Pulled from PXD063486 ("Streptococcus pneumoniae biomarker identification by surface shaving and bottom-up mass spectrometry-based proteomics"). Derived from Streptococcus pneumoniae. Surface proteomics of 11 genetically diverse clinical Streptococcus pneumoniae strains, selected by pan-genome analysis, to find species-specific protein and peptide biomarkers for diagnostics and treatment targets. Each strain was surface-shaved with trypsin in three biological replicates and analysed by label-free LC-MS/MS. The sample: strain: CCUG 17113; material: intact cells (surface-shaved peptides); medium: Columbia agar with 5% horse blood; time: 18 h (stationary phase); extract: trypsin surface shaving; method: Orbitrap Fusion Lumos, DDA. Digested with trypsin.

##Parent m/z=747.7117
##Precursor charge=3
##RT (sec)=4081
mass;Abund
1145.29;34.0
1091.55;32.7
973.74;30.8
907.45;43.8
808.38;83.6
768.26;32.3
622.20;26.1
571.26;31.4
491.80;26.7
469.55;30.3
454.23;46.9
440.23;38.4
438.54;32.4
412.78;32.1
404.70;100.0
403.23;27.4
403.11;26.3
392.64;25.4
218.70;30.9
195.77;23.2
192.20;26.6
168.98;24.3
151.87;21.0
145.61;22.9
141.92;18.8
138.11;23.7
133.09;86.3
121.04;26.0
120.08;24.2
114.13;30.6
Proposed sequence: DTVTIYDVAREAGVSMATVSR
ID confidence: speculative, 15%
Not ruled out: GAPRGQSAPPANNAM[+15.9949]AALFANAK - speculative, 15%; none of these - fair, 70%
The evidence is split between these peptides.
Identified fragments (first sequence):
- y9++, 454.23
- b7, 808.38
- b8, 907.45